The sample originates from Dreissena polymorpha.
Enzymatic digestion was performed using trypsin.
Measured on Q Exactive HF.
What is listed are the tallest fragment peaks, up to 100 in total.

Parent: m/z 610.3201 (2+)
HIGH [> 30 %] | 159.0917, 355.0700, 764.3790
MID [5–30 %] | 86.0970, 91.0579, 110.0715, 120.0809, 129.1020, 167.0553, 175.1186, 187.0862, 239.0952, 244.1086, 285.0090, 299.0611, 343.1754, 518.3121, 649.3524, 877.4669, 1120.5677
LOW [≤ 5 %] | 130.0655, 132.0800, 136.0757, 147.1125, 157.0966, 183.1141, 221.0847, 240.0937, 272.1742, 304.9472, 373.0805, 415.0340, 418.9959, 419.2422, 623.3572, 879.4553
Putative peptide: VGWLDMVMLR
Reliability: 0.99
Mods: none
Calculated mass: 1218.6253 Da
Explained intensity: 47%
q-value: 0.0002
Order not fixed by the main ion series: M8-L9
Annotation: {"159.0917": "imm. W", "764.3790": "y6", "877.4669": "y7", "86.0970": "imm. L/I", "649.3524": "y5", "244.1086": "GW internal", "175.1186": "y1", "343.1754": "b3", "1120.5677": "y9", "129.1020": "a2", "518.3121": "y4", "419.2422": "y3", "157.0966": "b2"}